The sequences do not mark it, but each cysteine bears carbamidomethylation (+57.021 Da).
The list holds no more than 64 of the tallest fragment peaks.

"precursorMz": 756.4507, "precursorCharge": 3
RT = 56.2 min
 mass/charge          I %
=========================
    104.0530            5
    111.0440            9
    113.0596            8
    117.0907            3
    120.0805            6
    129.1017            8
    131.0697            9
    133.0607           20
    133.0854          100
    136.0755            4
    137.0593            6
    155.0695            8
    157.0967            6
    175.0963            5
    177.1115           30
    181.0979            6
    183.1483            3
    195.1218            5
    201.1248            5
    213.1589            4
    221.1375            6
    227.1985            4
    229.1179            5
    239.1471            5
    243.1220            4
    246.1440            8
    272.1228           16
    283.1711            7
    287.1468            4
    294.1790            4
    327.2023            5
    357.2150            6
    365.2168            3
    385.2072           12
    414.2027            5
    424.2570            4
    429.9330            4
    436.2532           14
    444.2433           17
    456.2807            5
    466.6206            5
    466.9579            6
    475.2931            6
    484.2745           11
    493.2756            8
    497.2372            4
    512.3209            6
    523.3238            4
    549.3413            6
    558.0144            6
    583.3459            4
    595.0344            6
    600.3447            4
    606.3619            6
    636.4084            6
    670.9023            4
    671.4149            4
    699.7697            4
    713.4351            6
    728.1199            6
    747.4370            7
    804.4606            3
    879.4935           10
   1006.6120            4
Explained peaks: y1 (133.0607), y2 (246.1440), y4 (444.2433), y8 (879.4935), b2 (157.0967), b3 (272.1228), b4 (385.2072), b5 (484.2745), b6 (583.3459), y2-NH3 (229.1179), a2 (129.1017), a4 (357.2150), a5 (456.2807), internal VLN (327.2023), internal LGPP (365.2168), internal VLNP (424.2570), internal PPLQ (436.2532)
Candidate: GVDLVVLNPVLVLGPPLQPTIN [high, 90%]
Mods: none
Mass error: +0.1 ppm
Bond coverage: 9 of 21
Precursor neutral mass: 2266.330 Da
Specificity: one end was not made by the enzyme
Order not shown by the fragments: G1-V2, L7-G14, P15-Q18, P19-T20

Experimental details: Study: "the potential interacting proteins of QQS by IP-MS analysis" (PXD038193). Biological source: Arabidopsis thaliana. Sample details: material: anthers; time: flower stage 12-15; genotype: QQS overexpression (35S:QQS-Flag); extract: anti-FLAG immunoprecipitation. Peptides were generated by digestion with trypsin. Fragmentation was carried out by HCD, with LTQ as the instrument.